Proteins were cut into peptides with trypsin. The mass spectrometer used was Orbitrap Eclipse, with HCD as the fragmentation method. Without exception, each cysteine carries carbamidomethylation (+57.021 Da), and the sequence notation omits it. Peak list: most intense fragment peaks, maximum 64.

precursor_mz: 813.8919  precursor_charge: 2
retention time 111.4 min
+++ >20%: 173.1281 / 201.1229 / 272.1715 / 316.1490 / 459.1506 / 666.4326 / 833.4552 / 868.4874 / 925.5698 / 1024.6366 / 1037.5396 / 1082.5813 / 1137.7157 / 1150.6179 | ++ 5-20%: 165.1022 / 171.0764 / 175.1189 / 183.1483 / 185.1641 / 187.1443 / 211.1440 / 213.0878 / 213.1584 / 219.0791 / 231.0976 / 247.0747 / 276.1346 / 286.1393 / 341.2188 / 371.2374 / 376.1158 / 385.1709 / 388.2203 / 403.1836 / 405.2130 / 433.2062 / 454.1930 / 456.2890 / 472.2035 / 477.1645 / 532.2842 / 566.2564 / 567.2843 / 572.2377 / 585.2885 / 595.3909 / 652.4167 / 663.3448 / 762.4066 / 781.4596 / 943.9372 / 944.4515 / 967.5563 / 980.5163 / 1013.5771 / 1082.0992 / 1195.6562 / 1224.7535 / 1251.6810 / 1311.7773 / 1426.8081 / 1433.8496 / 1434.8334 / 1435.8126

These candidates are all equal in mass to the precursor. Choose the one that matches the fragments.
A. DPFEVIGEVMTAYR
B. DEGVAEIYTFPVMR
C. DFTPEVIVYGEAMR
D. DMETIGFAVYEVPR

Candidate D. How many b and y ions does each candidate match? 2 for A, 3 for B, 2 for C and 13 for D.

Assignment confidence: 99%
Interpreted peaks:
y1 175.1189
y2 272.1715
y3 371.2374
y5 663.3448
y6 762.4066
y7 833.4552
y8 980.5163
y9 1037.5396
y10 1150.6179
y11 1251.6810
b2 247.0747
b3 376.1158
b4 477.1645
b4-H2O 459.1506
b5-H2O 572.2377
a2 219.0791
internal GFA 276.1346
Apparently also in the isolation window: SIDSSIVLPLTLGSPK [z=2] - b2 201.1229, b3 316.1490, y4 388.2203, b4 403.1836, y9 925.5698, y10 1024.6366, y11 1137.7157, y12 1224.7535, y13 1311.7773, y14 1426.8081